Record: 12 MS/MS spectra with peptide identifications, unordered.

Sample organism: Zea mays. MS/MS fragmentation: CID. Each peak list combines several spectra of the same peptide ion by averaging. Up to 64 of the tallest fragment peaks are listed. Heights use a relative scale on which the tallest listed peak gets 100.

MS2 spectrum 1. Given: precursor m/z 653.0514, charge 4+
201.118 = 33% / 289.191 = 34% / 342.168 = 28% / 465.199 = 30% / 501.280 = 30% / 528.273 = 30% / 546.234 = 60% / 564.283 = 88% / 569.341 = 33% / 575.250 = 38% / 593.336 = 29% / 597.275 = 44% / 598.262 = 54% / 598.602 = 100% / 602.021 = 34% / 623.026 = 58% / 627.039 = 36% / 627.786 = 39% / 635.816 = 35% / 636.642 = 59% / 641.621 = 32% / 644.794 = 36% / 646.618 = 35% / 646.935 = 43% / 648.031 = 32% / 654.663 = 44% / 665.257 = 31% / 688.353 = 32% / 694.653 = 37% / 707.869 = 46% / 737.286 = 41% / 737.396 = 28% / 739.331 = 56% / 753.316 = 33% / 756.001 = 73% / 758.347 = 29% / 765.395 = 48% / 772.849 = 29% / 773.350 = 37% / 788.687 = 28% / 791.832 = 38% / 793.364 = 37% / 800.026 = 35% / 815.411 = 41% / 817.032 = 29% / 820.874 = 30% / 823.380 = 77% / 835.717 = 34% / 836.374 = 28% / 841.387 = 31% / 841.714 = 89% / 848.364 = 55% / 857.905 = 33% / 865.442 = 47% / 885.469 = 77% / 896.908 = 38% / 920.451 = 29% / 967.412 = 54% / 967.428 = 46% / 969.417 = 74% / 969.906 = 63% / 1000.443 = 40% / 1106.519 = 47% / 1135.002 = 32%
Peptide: SGSIDVLHC(+57.02)YYAHGEENINFQR - probable, 90%
Ion assignments: 564.28 = y4; 646.62 = y15+++; 739.33 = y12++; 793.36 = y19+++; 820.87 = y13++; 836.37 = b15-H2O++; 841.39 = y21+++; 841.71 = y21+++ iso1; 920.45 = y7; 969.42 = b9; 1106.52 = y9

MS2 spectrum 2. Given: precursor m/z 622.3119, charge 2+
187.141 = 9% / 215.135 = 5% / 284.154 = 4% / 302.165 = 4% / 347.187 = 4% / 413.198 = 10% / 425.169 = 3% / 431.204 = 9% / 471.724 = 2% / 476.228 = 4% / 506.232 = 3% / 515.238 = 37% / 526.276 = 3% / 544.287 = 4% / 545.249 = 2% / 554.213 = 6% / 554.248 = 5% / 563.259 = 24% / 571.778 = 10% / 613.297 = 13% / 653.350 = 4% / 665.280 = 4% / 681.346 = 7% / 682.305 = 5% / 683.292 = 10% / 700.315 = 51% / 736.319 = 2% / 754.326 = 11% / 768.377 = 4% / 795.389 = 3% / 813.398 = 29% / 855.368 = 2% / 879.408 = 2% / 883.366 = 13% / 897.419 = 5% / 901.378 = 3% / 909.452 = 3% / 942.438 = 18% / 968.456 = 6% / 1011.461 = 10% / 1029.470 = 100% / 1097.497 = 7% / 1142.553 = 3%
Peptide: TISEIHSEAEK - confident, 99%
Ion assignments: 187.14 = a2; 215.14 = b2; 284.15 = b3-H2O; 302.17 = b3; 347.19 = y3; 413.20 = b4-H2O; 425.17 = int(HSEA); 431.20 = b4; 471.72 = y8++; 476.23 = y4; 506.23 = y9-H2O++; 515.24 = y9++; 526.28 = b5-H2O; 544.29 = b5; 545.25 = y5-H2O; 563.26 = y5; 571.78 = y10++; 613.30 = precursor-H2O++; 653.35 = a6; 681.35 = b6; 682.31 = y6-H2O; 683.29 = y6-NH3; 700.32 = y6; 768.38 = b7; 795.39 = y7-H2O; 813.40 = y7; 879.41 = b8-H2O; 897.42 = b8; 942.44 = y8; 968.46 = b9; 1011.46 = y9-H2O; 1029.47 = y9; 1097.50 = b10; 1142.55 = y10

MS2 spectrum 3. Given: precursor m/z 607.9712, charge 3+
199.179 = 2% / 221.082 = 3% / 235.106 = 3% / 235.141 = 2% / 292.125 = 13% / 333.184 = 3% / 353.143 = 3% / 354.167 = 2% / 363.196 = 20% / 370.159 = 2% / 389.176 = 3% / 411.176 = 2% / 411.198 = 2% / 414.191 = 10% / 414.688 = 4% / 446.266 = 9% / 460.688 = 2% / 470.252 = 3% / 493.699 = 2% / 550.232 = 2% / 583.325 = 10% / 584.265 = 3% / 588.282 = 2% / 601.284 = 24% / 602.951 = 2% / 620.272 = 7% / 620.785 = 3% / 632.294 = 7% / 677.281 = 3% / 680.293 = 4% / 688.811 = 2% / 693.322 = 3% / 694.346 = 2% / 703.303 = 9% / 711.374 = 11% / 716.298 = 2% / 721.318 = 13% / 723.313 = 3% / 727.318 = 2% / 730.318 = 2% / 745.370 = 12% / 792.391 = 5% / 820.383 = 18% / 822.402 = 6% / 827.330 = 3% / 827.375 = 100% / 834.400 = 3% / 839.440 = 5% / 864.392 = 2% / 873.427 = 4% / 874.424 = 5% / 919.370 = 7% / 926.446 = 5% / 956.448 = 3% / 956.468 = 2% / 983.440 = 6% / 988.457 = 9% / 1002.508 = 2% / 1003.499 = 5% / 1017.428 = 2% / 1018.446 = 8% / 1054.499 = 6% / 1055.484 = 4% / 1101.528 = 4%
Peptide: RDNAYTVYQQHLASR - confident, 99%
Protein: Ferredoxin-dependent glutamate synthase, chloroplastic (GLSF, P23225)
Ion assignments: 333.18 = y3; 446.27 = y4; 583.33 = y5; 620.27 = b5; 680.29 = b11-NH3++; 688.81 = b11++; 693.32 = a6; 694.35 = y6-NH3; 703.30 = b6-H2O; 711.37 = y6; 721.32 = b6; 792.39 = a7; 820.38 = b7; 822.40 = y7-NH3; 839.44 = y7; 983.44 = b8; 1002.51 = y8

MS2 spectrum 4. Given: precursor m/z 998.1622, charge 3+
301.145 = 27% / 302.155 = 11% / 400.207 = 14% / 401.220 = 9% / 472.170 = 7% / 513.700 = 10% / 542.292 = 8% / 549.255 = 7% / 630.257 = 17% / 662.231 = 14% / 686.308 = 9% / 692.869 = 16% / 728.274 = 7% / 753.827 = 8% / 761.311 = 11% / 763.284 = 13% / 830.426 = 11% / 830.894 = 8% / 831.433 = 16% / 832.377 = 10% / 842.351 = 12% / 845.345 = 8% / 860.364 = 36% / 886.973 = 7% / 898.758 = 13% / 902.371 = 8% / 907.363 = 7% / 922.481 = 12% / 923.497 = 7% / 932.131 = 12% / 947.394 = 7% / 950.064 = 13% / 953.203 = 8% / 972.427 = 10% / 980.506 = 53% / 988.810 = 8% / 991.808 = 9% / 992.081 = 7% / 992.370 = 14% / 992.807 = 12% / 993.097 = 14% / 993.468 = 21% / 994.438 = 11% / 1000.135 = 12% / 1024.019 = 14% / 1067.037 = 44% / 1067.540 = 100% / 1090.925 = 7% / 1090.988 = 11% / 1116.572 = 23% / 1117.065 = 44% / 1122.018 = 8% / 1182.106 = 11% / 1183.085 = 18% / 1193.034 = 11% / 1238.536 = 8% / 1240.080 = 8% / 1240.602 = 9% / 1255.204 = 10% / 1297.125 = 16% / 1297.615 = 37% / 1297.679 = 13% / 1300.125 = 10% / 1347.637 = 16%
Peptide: SNVVDDMVSSN(+0.98)AILYGPGEHPDHVVVIK - probable, 90%
Ion assignments: 301.15 = b3; 400.21 = b4; 630.26 = b6; 761.31 = b7; 830.43 = y15++; 832.38 = a8; 842.35 = b8-H2O; 860.36 = b8; 886.97 = y16++; 922.48 = y17++; 947.39 = b9; 1067.04 = y20++; 1067.54 = y20++ iso1; 1116.57 = y21++; 1117.07 = y21++ iso1; 1182.11 = y22++; 1297.13 = y24++; 1297.62 = y24++ iso1

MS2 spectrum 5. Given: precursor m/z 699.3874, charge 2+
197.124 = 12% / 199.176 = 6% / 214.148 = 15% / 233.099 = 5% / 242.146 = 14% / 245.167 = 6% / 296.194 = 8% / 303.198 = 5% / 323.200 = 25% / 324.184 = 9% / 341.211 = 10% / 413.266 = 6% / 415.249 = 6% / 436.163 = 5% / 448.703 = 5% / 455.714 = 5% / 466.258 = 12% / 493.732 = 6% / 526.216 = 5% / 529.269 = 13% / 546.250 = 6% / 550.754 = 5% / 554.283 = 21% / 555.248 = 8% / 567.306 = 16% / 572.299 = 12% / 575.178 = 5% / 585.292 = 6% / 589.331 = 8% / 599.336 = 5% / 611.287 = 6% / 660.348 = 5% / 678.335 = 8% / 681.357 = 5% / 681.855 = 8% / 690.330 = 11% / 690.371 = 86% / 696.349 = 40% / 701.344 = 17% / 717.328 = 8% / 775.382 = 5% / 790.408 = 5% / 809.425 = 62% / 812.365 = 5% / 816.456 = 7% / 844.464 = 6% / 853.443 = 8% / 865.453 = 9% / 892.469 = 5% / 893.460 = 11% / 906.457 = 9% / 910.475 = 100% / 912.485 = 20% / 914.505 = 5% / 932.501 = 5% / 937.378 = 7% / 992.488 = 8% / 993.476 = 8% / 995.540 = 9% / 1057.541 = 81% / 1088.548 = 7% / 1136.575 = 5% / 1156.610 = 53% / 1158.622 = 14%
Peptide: QIVFTLETYGVK - confident, 99%
Ion assignments: 214.15 = a2; 242.15 = b2; 303.20 = y3; 323.20 = b3-H2O; 324.18 = b3-NH3; 341.21 = b3; 466.26 = y4; 529.27 = y9++; 567.31 = y5; 572.30 = b5-NH3; 589.33 = b5; 678.34 = y6-H2O; 690.37 = precursor-H2O++; 696.35 = y6; 809.43 = y7; 892.47 = y8-H2O; 893.46 = y8-NH3; 910.48 = y8; 932.50 = b8; 1057.54 = y9; 1156.61 = y10

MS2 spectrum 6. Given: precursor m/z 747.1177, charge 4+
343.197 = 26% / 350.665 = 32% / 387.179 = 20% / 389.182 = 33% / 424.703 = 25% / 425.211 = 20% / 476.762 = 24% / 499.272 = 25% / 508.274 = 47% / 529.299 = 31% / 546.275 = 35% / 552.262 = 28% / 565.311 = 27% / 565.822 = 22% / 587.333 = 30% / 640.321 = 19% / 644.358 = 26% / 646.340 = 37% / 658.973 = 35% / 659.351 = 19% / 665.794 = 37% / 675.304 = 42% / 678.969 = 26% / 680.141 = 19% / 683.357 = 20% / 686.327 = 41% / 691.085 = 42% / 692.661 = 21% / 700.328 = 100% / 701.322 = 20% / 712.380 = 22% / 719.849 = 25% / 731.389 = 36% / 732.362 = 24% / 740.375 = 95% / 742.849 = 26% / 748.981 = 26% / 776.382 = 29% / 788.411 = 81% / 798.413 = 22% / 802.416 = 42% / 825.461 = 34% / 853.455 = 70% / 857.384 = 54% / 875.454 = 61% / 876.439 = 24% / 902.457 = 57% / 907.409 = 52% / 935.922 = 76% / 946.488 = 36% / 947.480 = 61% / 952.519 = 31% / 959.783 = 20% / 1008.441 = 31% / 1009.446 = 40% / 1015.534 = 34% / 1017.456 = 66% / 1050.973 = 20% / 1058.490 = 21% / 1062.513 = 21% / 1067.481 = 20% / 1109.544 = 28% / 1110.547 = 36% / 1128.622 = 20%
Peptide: TPEEILGIVYGTGNPAQHGGFFPQGADGR - probable, 90%
Ion assignments: 350.67 = y7++; 552.26 = b5-H2O; 683.36 = b6; 700.33 = y7; 701.32 = y7 iso1; 712.38 = a7; 740.38 = b7; 742.85 = precursor-NH3++++; 825.46 = a8; 853.46 = b8; 907.41 = y18++; 935.92 = y19++; 952.52 = b9; 1008.44 = y20-H2O++; 1017.46 = y20++; 1058.49 = y21-NH3++

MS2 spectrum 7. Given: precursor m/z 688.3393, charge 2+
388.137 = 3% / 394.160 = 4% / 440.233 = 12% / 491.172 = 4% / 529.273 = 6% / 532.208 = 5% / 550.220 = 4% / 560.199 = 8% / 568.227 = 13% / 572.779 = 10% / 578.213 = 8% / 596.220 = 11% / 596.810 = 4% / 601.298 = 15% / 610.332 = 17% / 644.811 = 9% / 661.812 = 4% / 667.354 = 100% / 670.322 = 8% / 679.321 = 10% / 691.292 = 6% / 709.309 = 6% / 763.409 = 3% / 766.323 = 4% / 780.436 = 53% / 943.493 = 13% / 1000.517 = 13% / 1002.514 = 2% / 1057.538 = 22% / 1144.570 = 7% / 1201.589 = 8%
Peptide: SSGSGGYIGGLHQR - confident, 99%
Ion assignments: 440.23 = y3; 529.27 = y10++; 568.23 = a7; 572.78 = y11++; 578.21 = b7-H2O; 596.22 = b7; 610.33 = y5; 644.81 = y13++; 667.35 = y6; 679.32 = precursor-H2O++; 691.29 = b8-H2O; 709.31 = b8; 763.41 = y7-NH3; 766.32 = b9; 780.44 = y7; 943.49 = y8; 1000.52 = y9; 1057.54 = y10; 1144.57 = y11

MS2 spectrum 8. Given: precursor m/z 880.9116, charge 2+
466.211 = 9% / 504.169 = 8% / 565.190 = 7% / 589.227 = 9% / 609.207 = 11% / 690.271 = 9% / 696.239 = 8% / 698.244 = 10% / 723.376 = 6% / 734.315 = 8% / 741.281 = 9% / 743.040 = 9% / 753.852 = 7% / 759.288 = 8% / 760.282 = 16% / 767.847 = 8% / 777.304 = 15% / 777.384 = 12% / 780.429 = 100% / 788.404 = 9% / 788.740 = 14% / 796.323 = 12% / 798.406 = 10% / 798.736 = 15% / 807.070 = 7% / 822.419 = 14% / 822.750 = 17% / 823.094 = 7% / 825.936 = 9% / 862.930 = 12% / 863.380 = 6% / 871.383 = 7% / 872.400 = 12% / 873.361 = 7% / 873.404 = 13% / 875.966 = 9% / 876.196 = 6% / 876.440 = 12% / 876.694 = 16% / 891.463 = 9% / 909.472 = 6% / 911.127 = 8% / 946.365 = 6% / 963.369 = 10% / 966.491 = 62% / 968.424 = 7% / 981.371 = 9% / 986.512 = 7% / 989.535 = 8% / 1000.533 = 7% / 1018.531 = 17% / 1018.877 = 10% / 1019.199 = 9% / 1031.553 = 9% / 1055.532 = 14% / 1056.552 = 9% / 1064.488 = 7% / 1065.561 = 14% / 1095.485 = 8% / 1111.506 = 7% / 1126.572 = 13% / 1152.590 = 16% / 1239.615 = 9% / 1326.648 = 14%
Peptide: TSMDSSSVGEPFYVVR - probable, 90%
Ion assignments: 504.17 = b5-H2O; 609.21 = b6; 696.24 = b7; 777.30 = b8-H2O; 780.43 = y6; 891.46 = y7-H2O; 909.47 = y7; 963.37 = b10-H2O; 966.49 = y8; 981.37 = b10; 1065.56 = y9; 1152.59 = y10; 1239.62 = y11; 1326.65 = y12

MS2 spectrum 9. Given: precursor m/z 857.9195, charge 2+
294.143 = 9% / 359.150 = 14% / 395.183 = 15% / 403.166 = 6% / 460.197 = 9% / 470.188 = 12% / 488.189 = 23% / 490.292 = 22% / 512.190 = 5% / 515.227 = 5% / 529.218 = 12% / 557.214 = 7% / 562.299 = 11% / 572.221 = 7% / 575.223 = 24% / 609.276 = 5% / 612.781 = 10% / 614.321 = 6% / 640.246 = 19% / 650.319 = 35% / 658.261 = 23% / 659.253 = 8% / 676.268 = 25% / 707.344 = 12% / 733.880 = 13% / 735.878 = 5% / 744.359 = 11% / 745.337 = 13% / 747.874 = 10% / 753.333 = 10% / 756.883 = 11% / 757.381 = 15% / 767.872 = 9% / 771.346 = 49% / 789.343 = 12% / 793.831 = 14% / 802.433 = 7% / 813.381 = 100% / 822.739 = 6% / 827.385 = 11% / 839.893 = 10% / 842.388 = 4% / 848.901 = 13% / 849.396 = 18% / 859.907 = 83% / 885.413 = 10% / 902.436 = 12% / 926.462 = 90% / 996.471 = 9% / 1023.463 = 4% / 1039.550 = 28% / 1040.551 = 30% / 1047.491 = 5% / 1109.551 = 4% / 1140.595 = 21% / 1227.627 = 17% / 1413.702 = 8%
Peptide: SDVGESTIIYC(+57.02)TTIR - confident, 99%
Ion assignments: 359.15 = b4; 460.20 = a5; 470.19 = b5-H2O; 488.19 = b5; 490.29 = y4; 557.21 = b6-H2O; 575.22 = b6; 614.32 = y10++; 650.32 = y5; 658.26 = b7-H2O; 676.27 = b7; 707.34 = y12++; 747.87 = y13-H2O++; 756.88 = y13++; 757.38 = y13++ iso1; 771.35 = b8-H2O; 789.34 = b8; 813.38 = y6; 848.90 = precursor-H2O++; 849.40 = precursor-NH3++; 902.44 = b9; 926.46 = y7; 1039.55 = y8; 1040.55 = y8 iso1; 1047.49 = b10-H2O; 1140.60 = y9; 1227.63 = y10; 1413.70 = y12

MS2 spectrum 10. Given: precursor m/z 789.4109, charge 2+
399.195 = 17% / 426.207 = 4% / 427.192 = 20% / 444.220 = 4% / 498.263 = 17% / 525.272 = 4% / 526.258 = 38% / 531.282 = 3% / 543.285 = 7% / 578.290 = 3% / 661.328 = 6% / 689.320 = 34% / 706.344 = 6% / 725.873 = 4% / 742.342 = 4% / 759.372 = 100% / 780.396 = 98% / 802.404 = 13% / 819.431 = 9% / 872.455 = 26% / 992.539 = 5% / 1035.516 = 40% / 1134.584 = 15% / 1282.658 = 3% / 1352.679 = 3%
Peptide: QPAFVYIPMGGELR - probable, 90%
Ion assignments: 399.20 = int(IPMG); 426.21 = b4-H2O; 427.19 = b4-NH3; 444.22 = b4; 525.27 = b5-H2O; 526.26 = b5-NH3; 531.28 = y5; 543.29 = b5; 578.29 = int(PAFVY); 689.32 = b6-NH3; 706.34 = b6; 742.34 = y7-NH3; 759.37 = y7; 780.40 = precursor-H2O++; 802.40 = b7-NH3; 819.43 = b7; 872.46 = y8; 1035.52 = y9; 1134.58 = y10; 1352.68 = y12

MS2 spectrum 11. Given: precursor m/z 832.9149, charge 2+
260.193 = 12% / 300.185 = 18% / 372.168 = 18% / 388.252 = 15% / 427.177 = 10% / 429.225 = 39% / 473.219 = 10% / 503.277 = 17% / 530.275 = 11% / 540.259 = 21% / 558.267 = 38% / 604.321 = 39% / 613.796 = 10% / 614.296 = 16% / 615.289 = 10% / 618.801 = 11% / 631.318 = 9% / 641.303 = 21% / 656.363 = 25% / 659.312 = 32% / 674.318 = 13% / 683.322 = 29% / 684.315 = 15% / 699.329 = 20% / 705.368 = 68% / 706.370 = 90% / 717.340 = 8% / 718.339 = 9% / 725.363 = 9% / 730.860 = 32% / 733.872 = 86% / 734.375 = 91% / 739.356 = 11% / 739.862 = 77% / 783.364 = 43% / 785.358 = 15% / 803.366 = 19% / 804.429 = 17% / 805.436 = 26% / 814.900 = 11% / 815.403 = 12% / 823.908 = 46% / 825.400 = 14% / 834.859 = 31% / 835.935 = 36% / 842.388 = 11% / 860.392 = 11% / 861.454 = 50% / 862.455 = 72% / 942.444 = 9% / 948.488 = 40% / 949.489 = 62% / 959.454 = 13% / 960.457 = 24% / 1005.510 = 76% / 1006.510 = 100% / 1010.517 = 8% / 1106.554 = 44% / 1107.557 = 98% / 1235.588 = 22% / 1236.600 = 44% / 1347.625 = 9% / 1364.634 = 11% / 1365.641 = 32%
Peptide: SVIEETGSGVTTDQ(+0.98)LK - confident, 99%
Ion assignments: 260.19 = y2; 300.19 = b3; 429.23 = b4; 473.22 = int(IEET); 530.28 = a5; 540.26 = b5-H2O; 558.27 = b5; 618.80 = y12++; 641.30 = b6-H2O; 659.31 = b6; 674.32 = y13-H2O++; 683.32 = y13++; 706.37 = y6; 730.86 = y14-H2O++; 739.86 = y14++; 785.36 = b8-H2O; 803.37 = b8; 805.44 = y7; 823.91 = precursor-H2O++; 842.39 = b9-H2O; 860.39 = b9; 862.46 = y8; 949.49 = y9; 959.45 = b10; 1006.51 = y10; 1107.56 = y11; 1236.60 = y12; 1347.63 = y13-H2O; 1365.64 = y13

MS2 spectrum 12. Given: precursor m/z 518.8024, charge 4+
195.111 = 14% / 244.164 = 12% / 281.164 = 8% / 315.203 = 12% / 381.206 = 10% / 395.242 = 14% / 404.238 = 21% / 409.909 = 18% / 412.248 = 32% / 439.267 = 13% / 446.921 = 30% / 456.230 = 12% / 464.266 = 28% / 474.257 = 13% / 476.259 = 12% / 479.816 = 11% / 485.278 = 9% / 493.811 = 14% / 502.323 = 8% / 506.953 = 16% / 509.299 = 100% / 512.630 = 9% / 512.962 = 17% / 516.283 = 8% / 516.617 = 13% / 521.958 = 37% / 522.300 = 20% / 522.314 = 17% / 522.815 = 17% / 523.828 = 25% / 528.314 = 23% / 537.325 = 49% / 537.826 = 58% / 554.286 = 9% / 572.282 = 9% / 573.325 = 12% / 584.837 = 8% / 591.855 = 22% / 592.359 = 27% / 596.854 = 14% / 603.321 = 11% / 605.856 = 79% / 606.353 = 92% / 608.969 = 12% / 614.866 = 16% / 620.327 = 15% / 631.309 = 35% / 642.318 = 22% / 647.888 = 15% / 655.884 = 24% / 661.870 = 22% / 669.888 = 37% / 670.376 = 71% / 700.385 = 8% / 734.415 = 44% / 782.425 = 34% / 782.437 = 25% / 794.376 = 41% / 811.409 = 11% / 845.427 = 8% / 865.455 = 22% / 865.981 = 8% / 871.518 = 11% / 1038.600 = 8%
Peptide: RAPRPPLVVSHQPQPPAPK - probable, 90%
Ion assignments: 195.11 = int(PP); 244.16 = y2; 281.16 = b5-NH3++; 315.20 = y3; 404.24 = b11+++; 412.25 = y4; 446.92 = b12+++; 464.27 = b4-NH3; 493.81 = b9++; 509.30 = y5; 521.96 = b14+++; 522.30 = b14+++ iso1; 528.31 = b10-H2O++; 537.33 = b10++; 537.83 = b10++ iso1; 596.85 = b11-H2O++; 605.86 = b11++; 606.35 = b11++ iso1; 620.33 = y6-NH3; 669.89 = b12++; 734.42 = y7; 782.44 = b14++; 845.43 = y8-NH3; 865.98 = y16-NH3++